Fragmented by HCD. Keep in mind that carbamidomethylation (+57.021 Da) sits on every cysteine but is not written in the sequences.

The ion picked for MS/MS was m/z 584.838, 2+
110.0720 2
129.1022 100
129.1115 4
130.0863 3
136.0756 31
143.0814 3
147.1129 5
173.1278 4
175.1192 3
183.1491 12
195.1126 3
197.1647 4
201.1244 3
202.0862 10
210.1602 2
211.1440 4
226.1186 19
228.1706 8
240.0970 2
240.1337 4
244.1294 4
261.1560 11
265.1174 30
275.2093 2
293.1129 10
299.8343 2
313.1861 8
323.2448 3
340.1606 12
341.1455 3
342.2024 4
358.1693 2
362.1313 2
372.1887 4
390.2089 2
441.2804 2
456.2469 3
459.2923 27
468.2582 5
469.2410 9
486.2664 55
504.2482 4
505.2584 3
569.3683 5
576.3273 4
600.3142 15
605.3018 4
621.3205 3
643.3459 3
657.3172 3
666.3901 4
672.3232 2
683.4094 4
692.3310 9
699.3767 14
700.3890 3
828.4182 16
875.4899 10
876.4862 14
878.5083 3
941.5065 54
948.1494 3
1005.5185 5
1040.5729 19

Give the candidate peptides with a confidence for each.
KVLEVNPQNK (secure, 99%)

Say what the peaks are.
147.11 y1, 261.16 y2, 486.27 y4, 600.31 y5, 699.38 y6, 828.42 y7, 941.51 y8, 1040.57 y9, 228.17 b2, 569.37 b5, 683.41 b6, 129.10 y1-H2O, 130.09 y1-NH3, 244.13 y2-NH3, 372.19 y3-NH3, 468.26 y4-H2O, 469.24 y4-NH3, 210.16 b2-H2O, 211.14 b2-NH3, 323.24 b3-H2O, 576.33 precursor-NH3 2+, 226.12 internal-PQ, 340.16 internal-NPQ, 342.20 internal-VLE, 456.25 internal-LEVN

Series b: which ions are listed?
b2, b5 and b6.

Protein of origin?
Peptidyl-prolyl cis-trans isomerase FKBP5 (FKBP5, Q13451), residues 376 to 385.